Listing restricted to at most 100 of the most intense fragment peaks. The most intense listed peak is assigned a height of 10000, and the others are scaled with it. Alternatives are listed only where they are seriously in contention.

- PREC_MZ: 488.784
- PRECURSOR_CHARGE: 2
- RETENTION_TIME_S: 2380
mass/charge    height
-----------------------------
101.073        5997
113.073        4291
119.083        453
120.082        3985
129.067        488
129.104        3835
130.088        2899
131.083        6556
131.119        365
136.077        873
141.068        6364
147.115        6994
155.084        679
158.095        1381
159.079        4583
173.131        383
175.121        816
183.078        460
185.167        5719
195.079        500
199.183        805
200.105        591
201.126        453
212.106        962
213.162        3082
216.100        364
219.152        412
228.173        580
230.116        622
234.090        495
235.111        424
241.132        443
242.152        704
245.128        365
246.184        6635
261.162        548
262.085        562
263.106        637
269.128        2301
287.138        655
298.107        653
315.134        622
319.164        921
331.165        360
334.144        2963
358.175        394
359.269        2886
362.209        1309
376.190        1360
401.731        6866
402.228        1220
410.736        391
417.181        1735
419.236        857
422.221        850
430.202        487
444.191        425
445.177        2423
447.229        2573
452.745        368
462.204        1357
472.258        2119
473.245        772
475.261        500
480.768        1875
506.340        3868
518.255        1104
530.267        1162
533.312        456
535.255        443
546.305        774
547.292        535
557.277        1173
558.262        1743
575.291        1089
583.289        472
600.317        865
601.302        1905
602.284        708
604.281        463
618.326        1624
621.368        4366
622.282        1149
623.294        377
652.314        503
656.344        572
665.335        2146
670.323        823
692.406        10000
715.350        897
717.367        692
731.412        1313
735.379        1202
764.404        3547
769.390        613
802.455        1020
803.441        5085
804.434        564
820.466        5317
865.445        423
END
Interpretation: VIVFAQGDK (0.99)
Molecular formula: C45H73N11O13
Order not fixed by the main ion series: V1-I2, F4-A5, G7-D8
Fragment ions:
y1 147.115
immonium Q 101.073
a2 185.167
immonium F 120.082
y1-H2O 129.104
y7 764.404
b2 213.162
y1-NH3 130.088
y4 447.229
y6 665.335
y3 319.164
y4-NH3 430.202
Further peaks fit a co-eluting peptide: GTQADFIVK [z=2] - b2 159.079, y2 246.184, b3 287.138, b4 358.175, y3 359.269, y4 506.340, y5 621.368, y6 692.406, y7 820.466

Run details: Sample conditions: material: bacterial cells; medium: meat simulation medium; time: exponential growth phase. The protein sample was treated with trypsin for digestion. The instrument in this experiment was Q Exactive HF-X; ions were fragmented by HCD.